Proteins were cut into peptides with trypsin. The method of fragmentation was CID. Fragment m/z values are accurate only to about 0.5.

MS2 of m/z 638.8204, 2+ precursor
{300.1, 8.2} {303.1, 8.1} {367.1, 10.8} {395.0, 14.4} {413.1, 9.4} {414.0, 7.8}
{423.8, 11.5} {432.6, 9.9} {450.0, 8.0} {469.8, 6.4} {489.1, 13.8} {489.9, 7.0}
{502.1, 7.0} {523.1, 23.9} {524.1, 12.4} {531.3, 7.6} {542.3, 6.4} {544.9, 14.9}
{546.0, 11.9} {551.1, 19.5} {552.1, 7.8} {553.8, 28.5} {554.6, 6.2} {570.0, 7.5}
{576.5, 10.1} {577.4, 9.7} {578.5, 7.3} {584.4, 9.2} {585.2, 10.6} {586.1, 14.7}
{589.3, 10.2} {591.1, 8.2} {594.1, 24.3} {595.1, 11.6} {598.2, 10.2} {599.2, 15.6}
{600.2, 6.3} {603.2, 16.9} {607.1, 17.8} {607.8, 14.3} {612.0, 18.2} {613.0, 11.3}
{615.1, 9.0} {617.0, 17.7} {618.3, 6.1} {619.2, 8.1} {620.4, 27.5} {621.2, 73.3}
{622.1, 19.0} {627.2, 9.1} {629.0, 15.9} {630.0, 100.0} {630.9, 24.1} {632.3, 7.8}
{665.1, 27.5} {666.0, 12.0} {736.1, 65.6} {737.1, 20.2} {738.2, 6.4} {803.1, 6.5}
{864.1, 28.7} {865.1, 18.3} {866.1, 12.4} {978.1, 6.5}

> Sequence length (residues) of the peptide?
Number of residues: 11.

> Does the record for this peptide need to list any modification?
Yes, it has oxidation on M9.

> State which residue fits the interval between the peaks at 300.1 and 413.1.
The spacing of 113.0 matches leucine or isoleucine (L/I), whose residue mass is 113.1.

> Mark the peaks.
303.1,y2 +QR
450.0,y3 +M[+15.9949]
551.1,y4 +T
665.1,y5 +N
736.1,y6 +A
864.1,y7 +Q
432.6,y7++
489.1,y8++ +L
300.1,b3 +EGL
413.1,b4 +L
395.0,b4-H2O
523.1,b5-H2O
594.1,b6-H2O
630.0,parent-H2O++
552.1,y4 iso1
666.0,y5 iso1
737.1,y6 iso1
865.1,y7 iso1

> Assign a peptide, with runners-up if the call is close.
EGLLQANTM[+15.9949]QR
Chance of being right: 0.99